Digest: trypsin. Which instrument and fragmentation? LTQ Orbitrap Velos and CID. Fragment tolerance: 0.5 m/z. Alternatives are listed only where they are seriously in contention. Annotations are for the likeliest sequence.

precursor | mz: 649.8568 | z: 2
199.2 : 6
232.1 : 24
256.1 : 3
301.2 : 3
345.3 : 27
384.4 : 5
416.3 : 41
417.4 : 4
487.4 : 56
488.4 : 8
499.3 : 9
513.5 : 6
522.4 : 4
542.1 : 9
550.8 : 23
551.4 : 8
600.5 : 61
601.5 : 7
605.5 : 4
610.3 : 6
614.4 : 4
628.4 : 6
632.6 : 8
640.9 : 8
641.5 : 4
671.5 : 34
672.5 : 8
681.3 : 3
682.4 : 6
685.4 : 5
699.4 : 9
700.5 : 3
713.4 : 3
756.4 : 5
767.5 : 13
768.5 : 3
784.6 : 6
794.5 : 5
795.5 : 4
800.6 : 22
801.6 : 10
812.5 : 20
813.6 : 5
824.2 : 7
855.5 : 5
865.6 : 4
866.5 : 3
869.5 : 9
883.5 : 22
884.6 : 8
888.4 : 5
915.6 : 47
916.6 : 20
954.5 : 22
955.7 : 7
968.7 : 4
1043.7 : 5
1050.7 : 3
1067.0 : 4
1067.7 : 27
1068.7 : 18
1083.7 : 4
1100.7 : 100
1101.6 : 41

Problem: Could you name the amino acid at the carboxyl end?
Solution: R (arginine).

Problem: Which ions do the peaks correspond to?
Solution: 232.1 y2 +GR | 345.3 y3 +I | 416.3 y4 +A | 487.4 y5 +A | 600.5 y6 +L | 671.5 y7 +A | 800.6 y8 +E | 915.6 y9 +D | 1043.7 y10 +Q | 522.4 y10++ | 1100.7 y11 +G | 550.8 y11++ | 199.2 b2 +VV | 256.1 b3 +G | 384.4 b4 +Q | 499.3 b5 +D | 628.4 b6 +E | 699.4 b7 +A | 812.5 b8 +L | 883.5 b9 +A | 954.5 b10 +A | 1067.7 b11 +I | 610.3 b6-H2O | 681.3 b7-H2O | 682.4 b7-NH3 | 794.5 b8-H2O | 865.6 b9-H2O | 1050.7 b11-NH3 | 855.5 a9 | 417.4 y4 iso1 | 488.4 y5 iso1 | 601.5 y6 iso1 | 672.5 y7 iso1 | 700.5 b7 iso1 | 801.6 y8 iso1 | 813.6 b8 iso1 | 884.6 b9 iso1 | 916.6 y9 iso1 | 955.7 b10 iso1 | 1068.7 b11 iso1 | 1101.6 y11 iso1

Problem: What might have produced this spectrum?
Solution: VVGQDEALAAIGR
Probability correct: 0.99

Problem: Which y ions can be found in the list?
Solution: y2, y3, y4, y5, y6, y7, y8, y9, y10 and y11.

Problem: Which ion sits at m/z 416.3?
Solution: m/z 416.3: y4, the last 4 residues (AIGR), charge 1+.

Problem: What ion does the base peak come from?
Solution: The ion y11 accounts for m/z 1100.7: the last 11 residues (GQDEALAAIGR), charge 1+.

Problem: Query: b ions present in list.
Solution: b2, b3, b4, b5, b6, b7, b8, b9, b10 and b11.